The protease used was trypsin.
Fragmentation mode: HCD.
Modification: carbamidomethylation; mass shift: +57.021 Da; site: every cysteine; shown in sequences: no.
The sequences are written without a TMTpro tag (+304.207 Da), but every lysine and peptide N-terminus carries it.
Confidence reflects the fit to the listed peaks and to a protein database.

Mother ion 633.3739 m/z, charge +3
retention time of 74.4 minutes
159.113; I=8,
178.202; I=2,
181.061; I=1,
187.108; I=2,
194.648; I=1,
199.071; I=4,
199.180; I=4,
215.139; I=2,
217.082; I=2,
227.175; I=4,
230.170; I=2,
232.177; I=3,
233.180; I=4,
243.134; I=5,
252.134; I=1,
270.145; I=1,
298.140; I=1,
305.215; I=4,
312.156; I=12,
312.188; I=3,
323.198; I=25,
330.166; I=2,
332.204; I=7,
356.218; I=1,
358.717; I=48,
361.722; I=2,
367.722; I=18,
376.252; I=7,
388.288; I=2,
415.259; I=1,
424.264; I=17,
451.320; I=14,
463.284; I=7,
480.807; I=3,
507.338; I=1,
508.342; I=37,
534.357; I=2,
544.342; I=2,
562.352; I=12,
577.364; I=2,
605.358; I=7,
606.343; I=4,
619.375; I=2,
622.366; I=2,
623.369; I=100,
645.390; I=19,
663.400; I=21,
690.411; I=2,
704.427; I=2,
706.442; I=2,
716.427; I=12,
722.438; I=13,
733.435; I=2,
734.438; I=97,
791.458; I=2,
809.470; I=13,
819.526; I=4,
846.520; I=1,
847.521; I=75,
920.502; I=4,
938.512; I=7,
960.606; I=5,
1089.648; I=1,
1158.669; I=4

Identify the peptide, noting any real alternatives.
#1 ASVTALIESVN[+0.9840]GK | 0.99

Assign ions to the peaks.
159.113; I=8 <int(SV-CO)>,
178.202; I=2 <unassigned>,
181.061; I=1 <unassigned>,
187.108; I=2 <int(SV)>,
194.648; I=1 <unassigned>,
199.071; I=4 <int(ES-H2O)>,
199.180; I=4 <int(LI-CO)>,
215.139; I=2 <int(IE-CO)>,
217.082; I=2 <int(ES)>,
227.175; I=4 <int(LI)>,
230.170; I=2 <unassigned>,
232.177; I=3 <unassigned>,
233.180; I=4 <unassigned>,
243.134; I=5 <int(IE)>,
252.134; I=1 <unassigned>,
270.145; I=1 <unassigned>,
298.140; I=1 <unassigned>,
305.215; I=4 <cleaved tag>,
312.156; I=12 <int(IES-H2O)>,
312.188; I=3 <y3(2+)>,
323.198; I=25 <unassigned>,
330.166; I=2 <int(IES)>,
332.204; I=7 <unassigned>,
356.218; I=1 <int(LIE)>,
358.717; I=48 <unassigned>,
361.722; I=2 <y4(2+)>,
367.722; I=18 <unassigned>,
376.252; I=7 <b1>,
388.288; I=2 <unassigned>,
415.259; I=1 <unassigned>,
424.264; I=17 <unassigned>,
451.320; I=14 <y1>,
463.284; I=7 <b2>,
480.807; I=3 <unassigned>,
507.338; I=1 <unassigned>,
508.342; I=37 <y2>,
534.357; I=2 <a3>,
544.342; I=2 <b3-H2O>,
562.352; I=12 <b3>,
577.364; I=2 <unassigned>,
605.358; I=7 <y3-H2O>,
606.343; I=4 <y3-NH3>,
619.375; I=2 <unassigned>,
622.366; I=2 <unassigned>,
623.369; I=100 <y3>,
645.390; I=19 <b4-H2O>,
663.400; I=21 <b4>,
690.411; I=2 <unassigned>,
704.427; I=2 <y4-H2O>,
706.442; I=2 <a5>,
716.427; I=12 <b5-H2O>,
722.438; I=13 <y4>,
733.435; I=2 <unassigned>,
734.438; I=97 <b5>,
791.458; I=2 <y5-H2O>,
809.470; I=13 <y5>,
819.526; I=4 <a6>,
846.520; I=1 <unassigned>,
847.521; I=75 <b6>,
920.502; I=4 <y6-H2O>,
938.512; I=7 <y6>,
960.606; I=5 <b7>,
1089.648; I=1 <b8>,
1158.669; I=4 <b9-H2O>

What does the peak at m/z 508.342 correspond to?
Ion y2 is the peak at m/z 508.342: the last 2 residues (GK), charge 1+.

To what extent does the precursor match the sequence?
Theoretical m/z 633.3745; mass error -1.0 ppm.